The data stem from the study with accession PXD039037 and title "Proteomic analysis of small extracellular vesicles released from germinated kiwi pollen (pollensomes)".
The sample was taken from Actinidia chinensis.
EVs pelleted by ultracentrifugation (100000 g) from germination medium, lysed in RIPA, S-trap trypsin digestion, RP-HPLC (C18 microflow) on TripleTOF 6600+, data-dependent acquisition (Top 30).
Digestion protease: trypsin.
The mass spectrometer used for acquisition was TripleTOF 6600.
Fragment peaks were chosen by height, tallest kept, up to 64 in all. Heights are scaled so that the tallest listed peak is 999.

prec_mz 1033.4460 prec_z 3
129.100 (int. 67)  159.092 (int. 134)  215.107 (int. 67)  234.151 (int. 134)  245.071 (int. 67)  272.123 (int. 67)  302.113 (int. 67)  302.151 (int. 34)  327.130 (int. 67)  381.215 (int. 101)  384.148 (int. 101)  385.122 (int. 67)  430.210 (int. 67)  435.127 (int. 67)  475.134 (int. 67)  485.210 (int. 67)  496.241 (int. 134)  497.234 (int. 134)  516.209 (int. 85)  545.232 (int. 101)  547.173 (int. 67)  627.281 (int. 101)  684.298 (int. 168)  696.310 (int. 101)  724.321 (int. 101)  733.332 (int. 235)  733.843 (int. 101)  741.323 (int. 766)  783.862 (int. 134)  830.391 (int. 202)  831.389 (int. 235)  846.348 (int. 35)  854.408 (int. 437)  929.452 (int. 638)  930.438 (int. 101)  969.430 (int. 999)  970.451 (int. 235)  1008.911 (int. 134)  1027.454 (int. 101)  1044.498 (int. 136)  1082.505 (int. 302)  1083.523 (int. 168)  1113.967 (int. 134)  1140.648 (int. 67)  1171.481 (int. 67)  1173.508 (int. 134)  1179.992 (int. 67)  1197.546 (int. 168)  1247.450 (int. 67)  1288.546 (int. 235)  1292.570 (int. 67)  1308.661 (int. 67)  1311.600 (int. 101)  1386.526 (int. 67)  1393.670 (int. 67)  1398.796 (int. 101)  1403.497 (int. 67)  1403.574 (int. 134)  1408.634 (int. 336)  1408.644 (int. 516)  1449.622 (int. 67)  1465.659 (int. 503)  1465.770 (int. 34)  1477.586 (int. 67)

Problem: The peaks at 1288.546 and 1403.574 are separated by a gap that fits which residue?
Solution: They sit 115.028 apart, and that matches aspartate (D) (residue mass 115.027).

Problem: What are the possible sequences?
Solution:
- VDWDKWVDEDDETGPNDLDLGGMDFSK - 0.99

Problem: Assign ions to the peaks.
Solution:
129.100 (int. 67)[?]  159.092 (int. 134)[imm W]  215.107 (int. 67)[b_2]  234.151 (int. 134)[?]  245.071 (int. 67)[?]  272.123 (int. 67)[?]  302.113 (int. 67)[int DW]  302.151 (int. 34)[?]  327.130 (int. 67)[int PND]  381.215 (int. 101)[y_3]  384.148 (int. 101)[int GPND]  385.122 (int. 67)[?]  430.210 (int. 67)[int WDK]  435.127 (int. 67)[?]  475.134 (int. 67)[int DEDD]  485.210 (int. 67)[?]  496.241 (int. 134)[y_4]  497.234 (int. 134)[?]  516.209 (int. 85)[b_4]  545.232 (int. 101)[int DWDK]  547.173 (int. 67)[?]  627.281 (int. 101)[y_5]  684.298 (int. 168)[y_6]  696.310 (int. 101)[y_13-NH3++]  724.321 (int. 101)[y_14-H2O++]  733.332 (int. 235)[y_14++]  733.843 (int. 101)[?]  741.323 (int. 766)[y_7]  783.862 (int. 134)[y_15++]  830.391 (int. 202)[b_6]  831.389 (int. 235)[?]  846.348 (int. 35)[?]  854.408 (int. 437)[y_8]  929.452 (int. 638)[b_7]  930.438 (int. 101)[?]  969.430 (int. 999)[y_9]  970.451 (int. 235)[?]  1008.911 (int. 134)[b_17++]  1027.454 (int. 101)[precursor-H2O+++]  1044.498 (int. 136)[?]  1082.505 (int. 302)[y_10]  1083.523 (int. 168)[?]  1113.967 (int. 134)[b_19-H2O++]  1140.648 (int. 67)[?]  1171.481 (int. 67)[?]  1173.508 (int. 134)[b_9]  1179.992 (int. 67)[?]  1197.546 (int. 168)[y_11]  1247.450 (int. 67)[?]  1288.546 (int. 235)[b_10]  1292.570 (int. 67)[?]  1308.661 (int. 67)[?]  1311.600 (int. 101)[y_12]  1386.526 (int. 67)[?]  1393.670 (int. 67)[?]  1398.796 (int. 101)[?]  1403.497 (int. 67)[?]  1403.574 (int. 134)[b_11]  1408.634 (int. 336)[?]  1408.644 (int. 516)[y_13]  1449.622 (int. 67)[?]  1465.659 (int. 503)[y_14]  1465.770 (int. 34)[?]  1477.586 (int. 67)[?]